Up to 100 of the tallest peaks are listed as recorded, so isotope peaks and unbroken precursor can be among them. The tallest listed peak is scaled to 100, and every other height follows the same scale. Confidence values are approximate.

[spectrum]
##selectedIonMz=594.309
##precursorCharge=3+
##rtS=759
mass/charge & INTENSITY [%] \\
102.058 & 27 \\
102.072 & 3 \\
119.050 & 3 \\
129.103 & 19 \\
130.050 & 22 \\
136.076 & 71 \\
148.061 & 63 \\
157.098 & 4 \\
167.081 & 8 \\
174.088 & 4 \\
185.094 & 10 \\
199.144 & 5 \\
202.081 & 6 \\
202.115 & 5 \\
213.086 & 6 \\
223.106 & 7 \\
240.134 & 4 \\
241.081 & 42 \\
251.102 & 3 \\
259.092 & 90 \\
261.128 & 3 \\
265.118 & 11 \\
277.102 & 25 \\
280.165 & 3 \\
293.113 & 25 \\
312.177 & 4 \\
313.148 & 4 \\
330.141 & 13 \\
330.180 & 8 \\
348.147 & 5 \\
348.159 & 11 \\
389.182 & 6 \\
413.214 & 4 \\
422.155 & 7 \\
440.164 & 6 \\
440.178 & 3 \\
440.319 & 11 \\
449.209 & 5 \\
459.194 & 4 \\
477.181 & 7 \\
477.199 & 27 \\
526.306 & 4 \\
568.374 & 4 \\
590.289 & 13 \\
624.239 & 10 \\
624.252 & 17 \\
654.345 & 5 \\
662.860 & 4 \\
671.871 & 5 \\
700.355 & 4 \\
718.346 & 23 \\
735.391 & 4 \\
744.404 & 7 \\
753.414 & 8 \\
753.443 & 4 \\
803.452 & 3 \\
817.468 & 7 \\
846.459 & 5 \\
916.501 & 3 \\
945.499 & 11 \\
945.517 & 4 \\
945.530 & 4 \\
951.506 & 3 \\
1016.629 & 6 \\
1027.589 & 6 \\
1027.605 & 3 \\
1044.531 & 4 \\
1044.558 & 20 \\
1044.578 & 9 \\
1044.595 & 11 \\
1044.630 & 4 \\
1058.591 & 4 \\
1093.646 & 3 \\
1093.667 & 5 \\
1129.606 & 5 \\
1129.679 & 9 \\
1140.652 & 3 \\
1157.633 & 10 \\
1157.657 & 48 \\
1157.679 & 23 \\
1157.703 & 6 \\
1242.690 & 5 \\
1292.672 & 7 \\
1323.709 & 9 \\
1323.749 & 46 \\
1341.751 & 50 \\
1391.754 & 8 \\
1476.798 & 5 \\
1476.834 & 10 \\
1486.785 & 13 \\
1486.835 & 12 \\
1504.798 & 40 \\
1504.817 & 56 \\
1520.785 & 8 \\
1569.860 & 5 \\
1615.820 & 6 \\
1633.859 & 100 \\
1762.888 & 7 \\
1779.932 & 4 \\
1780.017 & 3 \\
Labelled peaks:
130.050,y(1)-H2O
136.076,immonium Y
148.061,y(1)
174.088,a(2)
199.144,int. VV
202.081,b(2)
223.106,int. SY-CO
251.102,int. SY
259.092,y(2)-H2O
261.128,int. M(+15.99)L
265.118,int. YE-CO
277.102,y(2)
293.113,int. YE
313.148,b(3)-NH3
330.180,b(3)
389.182,int. M(+15.99)LQ
413.214,b(4)-CH4SO
422.155,y(3)-H2O
440.164,y(3)
440.319,int. KVVL
459.194,b(4)-H2O
477.199,int. PSYE
590.289,b(5)
624.252,y(5)
662.860,b(12)-NH3++
700.355,b(6)-H2O
718.346,b(6)
744.404,b(13)-NH3++
846.459,b(7)
945.517,b(8)
1044.595,b(9)
1093.667,b(10)-CH4SO
1129.679,a(10)
1140.652,b(10)-NH3
1157.679,b(10)
1323.749,b(12)-H2O
1341.751,b(12)
1486.785,b(13)-H2O
1504.817,b(13)
1569.860,b(14)-CH4SO
1615.820,b(14)-H2O
1633.859,b(14)
Shortlist:
1. NSKM(+15.99)LQKVVLPSYEE (99%)
Molecular formula: C78H129N19O26S
Calculated mass: 1779.9077 Da
Share of listed intensity explained: 62%
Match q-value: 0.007
Protein match: Lysosomal-associated transmembrane protein 5 (LAPTM5, Q13571)
Position in protein: 227-241
Species: Homo sapiens
Observed mass: 1779.905 Da

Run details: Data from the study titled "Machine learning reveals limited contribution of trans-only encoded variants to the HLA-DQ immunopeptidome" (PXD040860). Derived from Homo sapiens. Recorded for this sample: run type: fraction series; strain: IHW09072; material: HLA-homozygous B lymphoblastoid cells; medium: RPMI with 15% fetal bovine serum and sodium pyruvate; extract: HLA-DQ-bound peptides (SPVL3 antibody affinity eluate); fraction: RP-HPLC fraction 21. Enzyme: none (no digestion step). Recorded on TripleTOF 5600.